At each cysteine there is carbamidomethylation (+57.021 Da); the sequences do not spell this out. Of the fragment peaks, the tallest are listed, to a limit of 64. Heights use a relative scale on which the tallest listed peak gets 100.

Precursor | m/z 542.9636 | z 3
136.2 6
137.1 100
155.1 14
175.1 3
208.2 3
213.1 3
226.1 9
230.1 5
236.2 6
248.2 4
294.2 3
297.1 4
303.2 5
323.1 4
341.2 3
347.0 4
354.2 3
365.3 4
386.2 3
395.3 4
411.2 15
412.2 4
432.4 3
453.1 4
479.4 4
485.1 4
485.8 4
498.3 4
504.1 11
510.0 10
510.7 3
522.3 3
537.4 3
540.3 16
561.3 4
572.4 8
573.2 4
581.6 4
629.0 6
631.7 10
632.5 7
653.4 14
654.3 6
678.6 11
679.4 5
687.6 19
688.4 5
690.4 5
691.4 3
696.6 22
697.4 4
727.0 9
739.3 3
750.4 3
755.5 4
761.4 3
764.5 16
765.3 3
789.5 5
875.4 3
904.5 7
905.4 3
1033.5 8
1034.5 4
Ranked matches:
1. VK[+8.0142]ETQEDK[+8.0142]LEGGAAK[+8.0142] 99%
Elemental formula: C49[13C]18H115N13[15N]6O26; Monoisotopic mass: 1625.8687 Da; Bonds covered: 13 of 14; Source protein: Band 4.1-like protein 2 (EPB41L2, O43491); Residues: 177-191; Protein's organism: Homo sapiens
Marked peaks: 155.1 y1 +K[+8.0142], 226.1 y2 +A, 297.1 y3 +A, 354.2 y4 +G, 411.2 y5 +G, 540.3 y6 +E, 653.4 y7 +L, 789.5 y8 +K[+8.0142], 395.3 y8++, 904.5 y9 +D, 1033.5 y10 +E, 631.7 y12++ +TQ, 696.6 y13++ +E, 764.5 y14++ +K[+8.0142], 510.0 y14+++, 236.2 b2 +VK[+8.0142], 365.3 b3 +E, 137.1 y1-H2O, 522.3 y6-H2O, 687.6 y13-H2O++, 504.1 y14-H2O+++, 412.2 y5 isotope, 654.3 y7 isotope, 905.4 y9 isotope, 1034.5 y10 isotope

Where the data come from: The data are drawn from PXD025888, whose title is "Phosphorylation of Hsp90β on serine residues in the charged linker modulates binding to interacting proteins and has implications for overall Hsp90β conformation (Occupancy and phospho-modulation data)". Taxon: Homo sapiens. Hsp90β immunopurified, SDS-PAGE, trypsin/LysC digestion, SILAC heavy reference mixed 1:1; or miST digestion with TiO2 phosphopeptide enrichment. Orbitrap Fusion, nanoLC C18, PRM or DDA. Instrument for these spectra: Orbitrap Fusion. Fragments were measured at unit resolution, so match them within 0.5 m/z.